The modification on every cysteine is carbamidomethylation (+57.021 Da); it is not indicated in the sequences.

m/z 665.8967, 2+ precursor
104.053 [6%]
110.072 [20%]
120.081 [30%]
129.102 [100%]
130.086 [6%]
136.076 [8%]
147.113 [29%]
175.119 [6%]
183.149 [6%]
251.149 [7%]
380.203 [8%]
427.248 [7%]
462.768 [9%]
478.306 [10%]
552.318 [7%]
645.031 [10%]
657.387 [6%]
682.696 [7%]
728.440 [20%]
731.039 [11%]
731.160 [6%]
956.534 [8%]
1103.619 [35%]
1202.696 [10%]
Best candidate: KVFDIHLAFLK
How sure: 99%
Modified residues: none
Molecular formula: C66H103N15O14
Backbone bonds with an ion: 6 of 10
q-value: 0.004
Precursor neutral mass: 1329.779 Da
Ions assigned: 147.113 y1, 478.306 y4, 728.440 y6, 1103.619 y9, 552.318 y9(2+), 1202.696 y10, 427.248 b7(2+), 462.768 b8(2+), 129.102 y1-H2O, 130.086 y1-NH3, 657.387 precursor-NH3(2+), 251.149 int IH, 110.072 immonium H, 120.081 immonium F

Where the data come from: The sample originates from Mus musculus. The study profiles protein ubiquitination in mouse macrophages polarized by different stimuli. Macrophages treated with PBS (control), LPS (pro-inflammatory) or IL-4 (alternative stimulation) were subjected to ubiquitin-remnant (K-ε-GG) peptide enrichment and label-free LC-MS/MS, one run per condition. Digested with trypsin. The fragmentation method was HCD, and the measurements were made on Q Exactive.